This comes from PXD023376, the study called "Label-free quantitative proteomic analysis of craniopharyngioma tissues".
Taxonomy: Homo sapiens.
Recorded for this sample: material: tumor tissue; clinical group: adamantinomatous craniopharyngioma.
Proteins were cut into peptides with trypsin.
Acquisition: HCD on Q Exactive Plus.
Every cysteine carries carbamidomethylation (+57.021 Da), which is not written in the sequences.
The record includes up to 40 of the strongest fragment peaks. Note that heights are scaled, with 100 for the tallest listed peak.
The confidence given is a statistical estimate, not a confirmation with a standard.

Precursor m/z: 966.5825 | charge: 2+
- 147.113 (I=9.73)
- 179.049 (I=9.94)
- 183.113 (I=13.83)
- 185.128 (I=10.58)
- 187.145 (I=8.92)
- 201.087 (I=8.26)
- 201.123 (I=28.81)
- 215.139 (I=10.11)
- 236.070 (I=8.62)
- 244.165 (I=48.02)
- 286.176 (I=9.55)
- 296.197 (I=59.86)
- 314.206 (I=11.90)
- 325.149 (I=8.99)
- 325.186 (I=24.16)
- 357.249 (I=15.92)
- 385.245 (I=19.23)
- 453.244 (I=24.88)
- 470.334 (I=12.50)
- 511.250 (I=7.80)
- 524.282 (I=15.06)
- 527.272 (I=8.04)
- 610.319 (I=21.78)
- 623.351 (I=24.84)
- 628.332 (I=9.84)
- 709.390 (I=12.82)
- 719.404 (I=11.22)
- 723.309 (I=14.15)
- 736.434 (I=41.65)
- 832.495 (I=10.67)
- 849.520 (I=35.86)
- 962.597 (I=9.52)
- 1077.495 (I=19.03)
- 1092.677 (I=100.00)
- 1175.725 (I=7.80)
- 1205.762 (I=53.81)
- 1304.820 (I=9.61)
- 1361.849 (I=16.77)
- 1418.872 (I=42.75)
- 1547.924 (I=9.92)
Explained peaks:
147.113: y1 +K
244.165: y2 +P
357.249: y3 +L
470.334: y4 +L
1092.677: y10
1205.762: y11 +L
1304.820: y12 +V
1361.849: y13 +G
1418.872: y14 +G
1547.924: y15 +Q[Deamidated]
201.123: b2 +VT
314.206: b3 +I
385.245: b4 +A
628.332: b7 +Q[Deamidated]GG
183.113: b2-H2O
296.197: b3-H2O
610.319: b7-H2O
709.390: b8-H2O
185.128: int(IA)
187.145: int(TI-CO)
201.087: int(AQ[Deamidated])
215.139: int(TI)
286.176: int(TIA)
325.186: int(LPN)
453.244: int(PNIQ)
524.282: int(PNIQA)
623.351: int(PNIQAV)
Top candidate: VTIAQ[Deamidated]GGVLPNIQAVLLPK
Match probability: 98%
Modifications: deamidation on Q5
Error: +2.5 ppm
Backbone bonds with an ion: 12 of 18
Measured neutral mass: 1931.150 Da
Order taken from the database: V1-T2, P10-V15